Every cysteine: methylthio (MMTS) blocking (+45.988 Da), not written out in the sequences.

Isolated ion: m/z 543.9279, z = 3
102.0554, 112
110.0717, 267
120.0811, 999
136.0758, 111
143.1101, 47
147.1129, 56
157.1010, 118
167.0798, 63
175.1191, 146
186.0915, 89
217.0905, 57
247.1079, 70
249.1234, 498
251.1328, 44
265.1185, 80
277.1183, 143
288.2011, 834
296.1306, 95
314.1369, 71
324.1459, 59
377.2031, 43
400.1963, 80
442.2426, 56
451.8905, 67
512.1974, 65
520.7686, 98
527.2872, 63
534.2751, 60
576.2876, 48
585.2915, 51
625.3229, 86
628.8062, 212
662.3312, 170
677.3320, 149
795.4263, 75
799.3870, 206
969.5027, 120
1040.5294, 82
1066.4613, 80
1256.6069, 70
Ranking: {"FEPSEAGLHQMDIR": "almost certain, 99%"}
PTMs: none
Monoisotopic mass: 1628.7617 Da
Backbone bonds with an ion: 10 of 13
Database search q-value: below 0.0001
Neutral mass: 1628.762 Da
Order not fixed by the main ion series: F1-E2, G7-L8, M11-D12
Ions assigned:
| m/z | ion |
|---|---|
| 175.1191 | y1 |
| 288.2011 | y2 |
| 534.2751 | y4 |
| 662.3312 | y5 |
| 799.3870 | y6 |
| 400.1963 | y6(2+) |
| 969.5027 | y8 |
| 1040.5294 | y9 |
| 520.7686 | y9(2+) |
| 585.2915 | y10(2+) |
| 1256.6069 | y11 |
| 628.8062 | y11(2+) |
| 677.3320 | y12(2+) |
| 451.8905 | y12(3+) |
| 277.1183 | b2 |
| 576.2876 | y10-18(2+) |
| 249.1234 | a2 |
| 314.1369 | internal EPS |
| 102.0554 | E immonium |
| 110.0717 | H immonium |
| 120.0811 | F immonium |

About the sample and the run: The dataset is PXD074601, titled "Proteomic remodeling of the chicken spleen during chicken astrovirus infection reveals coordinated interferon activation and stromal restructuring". Organism(s): Gallus gallus. Conditions of this sample: strain: specific-pathogen-free White Leghorn; material: spleen; time: 4 days post-infection. Protein digestion was performed with trypsin. Spectra were acquired on Q Exactive.